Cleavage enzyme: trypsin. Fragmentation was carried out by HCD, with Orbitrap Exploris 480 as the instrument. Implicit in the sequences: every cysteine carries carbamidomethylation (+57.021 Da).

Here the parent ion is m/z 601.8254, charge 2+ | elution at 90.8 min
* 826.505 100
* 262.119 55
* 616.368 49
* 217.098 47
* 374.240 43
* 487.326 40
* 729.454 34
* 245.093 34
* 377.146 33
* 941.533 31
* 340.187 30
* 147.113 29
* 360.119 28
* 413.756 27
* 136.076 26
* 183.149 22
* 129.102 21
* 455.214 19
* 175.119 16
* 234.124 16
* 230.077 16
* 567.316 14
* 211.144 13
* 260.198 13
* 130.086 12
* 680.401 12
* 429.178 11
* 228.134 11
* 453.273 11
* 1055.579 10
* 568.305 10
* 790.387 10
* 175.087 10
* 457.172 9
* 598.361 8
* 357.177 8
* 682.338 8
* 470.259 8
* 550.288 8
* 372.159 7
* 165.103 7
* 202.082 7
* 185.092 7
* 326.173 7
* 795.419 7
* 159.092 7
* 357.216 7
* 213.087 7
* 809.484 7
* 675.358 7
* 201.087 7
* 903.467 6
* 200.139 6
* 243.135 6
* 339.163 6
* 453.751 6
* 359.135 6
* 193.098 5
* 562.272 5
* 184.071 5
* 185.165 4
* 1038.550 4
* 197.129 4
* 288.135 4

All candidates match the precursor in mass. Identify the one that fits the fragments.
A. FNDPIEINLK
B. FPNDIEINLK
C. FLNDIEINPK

Chosen: A (FNDPIEINLK).

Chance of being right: 99%
Annotated peaks: y1 (147.113), y2 (260.198), y3 (374.240), y4 (487.326), y5 (616.368), y6 (729.454), y7 (826.505), y7(2+) (413.756), y8 (941.533), y9 (1055.579), b2 (262.119), b3 (377.146), y1-H2O (129.102), y1-NH3 (130.086), y3-NH3 (357.216), y5-H2O (598.361), y7-NH3 (809.484), y9-NH3 (1038.550), b2-NH3 (245.093), b3-H2O (359.135), b3-NH3 (360.119), b4-NH3 (457.172), a2 (234.124), PI-CO internal (183.149), DP-CO internal (185.092), IN-CO internal (200.139), ND-CO internal (202.082), PI internal (211.144), DP internal (213.087), IN internal (228.134), ND internal (230.077), IE internal (243.135), DPI internal (326.173), PIE internal (340.187), EIN internal (357.177), PIEI internal (453.273), DPIE internal (455.214), IEIN internal (470.259), PIEIN internal (567.316), PIEINL internal (680.401)